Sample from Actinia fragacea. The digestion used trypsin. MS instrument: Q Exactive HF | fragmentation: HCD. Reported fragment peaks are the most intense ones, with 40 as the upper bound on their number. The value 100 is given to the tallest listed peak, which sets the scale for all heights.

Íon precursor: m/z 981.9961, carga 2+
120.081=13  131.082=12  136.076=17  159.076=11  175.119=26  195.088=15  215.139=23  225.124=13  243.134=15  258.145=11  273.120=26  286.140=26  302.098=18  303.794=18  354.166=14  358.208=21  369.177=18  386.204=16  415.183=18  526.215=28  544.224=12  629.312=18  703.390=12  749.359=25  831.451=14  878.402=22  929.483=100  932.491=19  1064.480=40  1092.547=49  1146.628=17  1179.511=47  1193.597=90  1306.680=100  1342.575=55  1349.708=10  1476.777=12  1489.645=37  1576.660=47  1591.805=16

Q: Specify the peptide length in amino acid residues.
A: A total of 16 residues.

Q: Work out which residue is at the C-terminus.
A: It is arginine (R).

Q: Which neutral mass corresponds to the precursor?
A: A neutral mass of 1961.978 Da follows from (m/z − 1.00728) × 2.

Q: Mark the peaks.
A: imm(Y) 136.076; y1+ 175.119; a2+ 215.139; b2-H2O+ 225.124; b2+ 243.134; int. DGI 286.140; int. EDG 302.098; b3-H2O+ 354.166; int. LEDG 415.183; b5-H2O+ 526.215; b5+ 544.224; y5+ 703.390; y7+ 929.483; y8+ 1092.547; y9+ 1193.597; y10+ 1306.680; y12+ 1476.777; y13+ 1591.805

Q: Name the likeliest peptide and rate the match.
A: ELEDGIITYPEWQTLR (confidence 0.99)